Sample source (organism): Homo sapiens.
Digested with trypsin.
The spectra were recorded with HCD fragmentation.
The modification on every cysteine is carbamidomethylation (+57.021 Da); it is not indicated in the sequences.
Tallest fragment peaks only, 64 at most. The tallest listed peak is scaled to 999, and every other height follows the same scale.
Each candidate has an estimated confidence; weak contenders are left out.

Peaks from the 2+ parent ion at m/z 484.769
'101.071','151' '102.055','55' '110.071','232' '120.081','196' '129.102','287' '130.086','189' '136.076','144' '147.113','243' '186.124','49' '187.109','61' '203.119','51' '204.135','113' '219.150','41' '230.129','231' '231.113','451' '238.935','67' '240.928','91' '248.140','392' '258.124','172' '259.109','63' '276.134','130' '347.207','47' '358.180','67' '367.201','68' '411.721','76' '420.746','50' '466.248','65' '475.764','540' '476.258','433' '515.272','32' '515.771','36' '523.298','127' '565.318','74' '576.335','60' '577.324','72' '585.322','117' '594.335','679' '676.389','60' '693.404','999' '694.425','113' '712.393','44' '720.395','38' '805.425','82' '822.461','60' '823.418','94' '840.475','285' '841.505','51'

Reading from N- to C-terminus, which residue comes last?
Lysine, written K.

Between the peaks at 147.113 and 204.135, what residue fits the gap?
Spacing 57.022 -> glycine (G), residue mass 57.021.

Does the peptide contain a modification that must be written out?
None.

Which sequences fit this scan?
QFVARYGK (near certain)

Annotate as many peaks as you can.
a1 101.071, imm. F 120.081, y1-H2O 129.102, y1-NH3 130.086, imm. Y 136.076, y1 147.113, y2-H2O 186.124, y2-NH3 187.109, y2 204.135, a2 248.140, b2-H2O 258.124, b2-NH3 259.109, b2 276.134, y6(2+) 347.207, b3-NH3 358.180, y3 367.201, b7(2+) 411.721, y7(2+) 420.746, prec-H2O(2+) 475.764, prec-NH3(2+) 476.258, y4 523.298, b5-NH3 585.322, y5 594.335, y6-NH3 676.389, y6 693.404, y7 840.475

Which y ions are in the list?
y1, y2, y3, y4, y5, y6 and y7.

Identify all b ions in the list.
b2 and b7.

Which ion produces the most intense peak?
m/z 693.404 is identified as y6, representing the last 6 residues (VARYGK), charge 1+.